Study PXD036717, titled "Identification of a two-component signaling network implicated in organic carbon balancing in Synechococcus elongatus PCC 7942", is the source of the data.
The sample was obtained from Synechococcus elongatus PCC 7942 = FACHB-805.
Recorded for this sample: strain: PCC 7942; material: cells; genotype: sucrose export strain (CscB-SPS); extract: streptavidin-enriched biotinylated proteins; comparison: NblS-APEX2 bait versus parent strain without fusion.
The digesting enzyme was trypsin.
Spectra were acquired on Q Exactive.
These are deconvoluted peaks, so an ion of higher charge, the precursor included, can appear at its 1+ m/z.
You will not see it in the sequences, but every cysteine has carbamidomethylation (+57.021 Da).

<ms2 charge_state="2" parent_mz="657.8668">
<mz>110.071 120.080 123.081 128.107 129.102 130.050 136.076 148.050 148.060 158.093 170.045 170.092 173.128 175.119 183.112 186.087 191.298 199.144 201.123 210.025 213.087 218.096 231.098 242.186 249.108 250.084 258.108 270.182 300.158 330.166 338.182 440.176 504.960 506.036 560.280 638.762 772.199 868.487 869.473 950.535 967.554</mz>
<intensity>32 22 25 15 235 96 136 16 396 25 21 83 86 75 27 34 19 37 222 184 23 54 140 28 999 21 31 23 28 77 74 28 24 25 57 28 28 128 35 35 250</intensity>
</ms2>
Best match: LKQQAEGLVVTE
ID confidence: very likely, 90%
Formula: C57H99N15O20; Precursor mass error: -0.0 ppm; Share of listed intensity explained: 66%; Bonds covered: 5 of 11; Species: Synechococcus sp.
Fragment annotation:
249.108 → y2
148.060 → y1
967.554 → b9
201.123 → int(VT)
231.098 → y2-H2O
868.487 → b8
130.050 → y1-H2O
173.128 → int(VT-CO)
330.166 → y3-H2O
199.144 → int(VV)
950.535 → b9-NH3
258.108 → int(AEG)
242.186 → b2
183.112 → int(VT-H2O)
270.182 → int(GLV)